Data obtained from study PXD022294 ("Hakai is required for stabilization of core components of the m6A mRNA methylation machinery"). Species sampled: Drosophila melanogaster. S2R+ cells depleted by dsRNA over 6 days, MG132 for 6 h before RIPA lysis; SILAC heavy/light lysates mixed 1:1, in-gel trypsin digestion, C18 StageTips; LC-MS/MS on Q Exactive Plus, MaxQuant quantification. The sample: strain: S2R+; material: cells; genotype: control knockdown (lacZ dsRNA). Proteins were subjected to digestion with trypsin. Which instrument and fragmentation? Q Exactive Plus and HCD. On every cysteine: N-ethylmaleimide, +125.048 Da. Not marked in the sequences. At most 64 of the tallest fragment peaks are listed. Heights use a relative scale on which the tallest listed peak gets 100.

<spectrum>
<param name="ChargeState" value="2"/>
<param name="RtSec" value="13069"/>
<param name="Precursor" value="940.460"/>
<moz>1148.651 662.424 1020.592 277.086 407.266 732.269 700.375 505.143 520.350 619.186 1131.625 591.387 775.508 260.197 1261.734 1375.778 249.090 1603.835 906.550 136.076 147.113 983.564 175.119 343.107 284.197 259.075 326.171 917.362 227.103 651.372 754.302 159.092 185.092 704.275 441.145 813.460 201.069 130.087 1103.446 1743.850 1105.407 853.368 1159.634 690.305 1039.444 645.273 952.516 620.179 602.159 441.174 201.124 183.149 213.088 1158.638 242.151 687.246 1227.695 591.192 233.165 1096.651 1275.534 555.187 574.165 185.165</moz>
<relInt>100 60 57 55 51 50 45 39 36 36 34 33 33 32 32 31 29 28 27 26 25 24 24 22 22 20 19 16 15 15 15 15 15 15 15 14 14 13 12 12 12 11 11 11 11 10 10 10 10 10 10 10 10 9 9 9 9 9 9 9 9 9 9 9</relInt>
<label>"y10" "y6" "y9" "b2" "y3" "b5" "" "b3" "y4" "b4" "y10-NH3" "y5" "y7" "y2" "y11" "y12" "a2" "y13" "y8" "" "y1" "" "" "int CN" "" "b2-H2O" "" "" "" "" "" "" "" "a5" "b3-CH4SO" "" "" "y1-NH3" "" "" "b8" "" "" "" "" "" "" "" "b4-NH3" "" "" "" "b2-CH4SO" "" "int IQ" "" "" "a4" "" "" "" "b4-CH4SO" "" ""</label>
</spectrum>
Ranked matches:
1. M[Oxidation]ECNIQNMIAALFLK: 99%
Mods: oxidation on M1
Monoisotopic mass: 1878.9042 Da
Matched intensity: 66%
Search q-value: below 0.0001